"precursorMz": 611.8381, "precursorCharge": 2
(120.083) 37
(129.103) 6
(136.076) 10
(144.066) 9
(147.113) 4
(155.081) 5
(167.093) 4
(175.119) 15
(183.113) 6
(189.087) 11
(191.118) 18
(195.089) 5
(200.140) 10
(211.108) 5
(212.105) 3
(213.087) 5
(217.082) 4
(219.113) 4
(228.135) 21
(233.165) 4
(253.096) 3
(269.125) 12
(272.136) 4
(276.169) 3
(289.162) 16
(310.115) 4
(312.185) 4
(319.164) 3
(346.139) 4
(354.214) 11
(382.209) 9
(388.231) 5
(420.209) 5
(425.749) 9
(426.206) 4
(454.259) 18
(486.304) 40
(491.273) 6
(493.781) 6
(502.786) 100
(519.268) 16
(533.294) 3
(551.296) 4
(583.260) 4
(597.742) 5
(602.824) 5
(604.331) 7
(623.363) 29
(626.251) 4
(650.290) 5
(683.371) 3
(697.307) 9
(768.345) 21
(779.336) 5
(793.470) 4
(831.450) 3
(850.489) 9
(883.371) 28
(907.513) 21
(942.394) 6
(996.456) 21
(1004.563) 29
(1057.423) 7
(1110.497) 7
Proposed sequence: AFPGGGIHPITR
ID confidence: very strong, 99%
Mods: none; Molecular formula: C56H87N17O14; Calculated monoisotopic mass: 1221.6618 Da; Matched intensity: 58%; Backbone bonds with an ion: 8 of 11; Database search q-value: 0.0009; Termini: one end was not made by the enzyme; Order taken from the database: A1-F2, G6-I7, P9-I10
What each peak is:
- imm(F), 120.083
- int(PG), 155.081
- y_1, 175.119
- a_2, 191.118
- int(PGG), 212.105
- b_2, 219.113
- int(GGI), 228.135
- int(PGGG), 269.125
- y_2, 276.169
- int(PGGGI), 382.209
- y_7-H2O(2+), 388.231
- y_8(2+), 425.749
- y_9(2+), 454.259
- y_4, 486.304
- y_10-H2O(2+), 493.781
- y_10(2+), 502.786
- int(PGGGIH), 519.268
- y_5, 623.363
- y_7, 793.470
- y_8, 850.489
- y_9, 907.513
- y_10, 1004.563

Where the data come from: Proteins were subjected to digestion with trypsin. Instrument: Q Exactive Plus; fragmentation: HCD.